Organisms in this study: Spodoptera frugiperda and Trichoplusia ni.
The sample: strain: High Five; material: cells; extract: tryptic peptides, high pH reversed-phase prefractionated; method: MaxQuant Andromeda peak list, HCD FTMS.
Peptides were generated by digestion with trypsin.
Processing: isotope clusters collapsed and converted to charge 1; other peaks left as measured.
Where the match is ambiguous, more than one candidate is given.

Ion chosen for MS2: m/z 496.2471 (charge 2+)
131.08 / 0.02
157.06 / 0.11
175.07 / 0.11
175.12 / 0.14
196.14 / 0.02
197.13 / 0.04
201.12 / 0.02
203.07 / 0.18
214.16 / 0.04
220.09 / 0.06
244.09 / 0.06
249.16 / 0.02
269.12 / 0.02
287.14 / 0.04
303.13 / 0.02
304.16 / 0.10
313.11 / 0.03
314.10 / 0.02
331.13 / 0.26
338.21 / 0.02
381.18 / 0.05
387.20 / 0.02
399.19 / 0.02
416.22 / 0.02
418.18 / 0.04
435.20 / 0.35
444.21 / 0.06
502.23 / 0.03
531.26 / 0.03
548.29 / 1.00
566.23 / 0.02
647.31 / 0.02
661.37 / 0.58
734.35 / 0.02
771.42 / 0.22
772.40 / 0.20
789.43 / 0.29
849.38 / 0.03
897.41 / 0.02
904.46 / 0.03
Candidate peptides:
1) SDQILMER - very high, 99%
PTMs: none; Chemical formula: C40H70N12O15S; Error: -0.8 ppm; Cleavages seen: 7 of 7; Source protein: THO complex subunit 4C (LOC113492789, A0A7E5VD91); Protein's organism: Trichoplusia ni; Residues whose order the peaks leave open: none
Fragment annotation: [(175.12, "y1"), (304.16, "y2"), (435.20, "y3"), (548.29, "y4"), (661.37, "y5"), (789.43, "y6"), (904.46, "y7"), (203.07, "b2"), (331.13, "b3"), (444.21, "b4"), (287.14, "y2-NH3"), (418.18, "y3-NH3"), (531.26, "y4-NH3"), (771.42, "y6-H2O"), (772.40, "y6-NH3"), (313.11, "b3-H2O"), (314.10, "b3-NH3"), (175.07, "a2"), (303.13, "a3"), (416.22, "a4"), (244.09, "internal DQ")]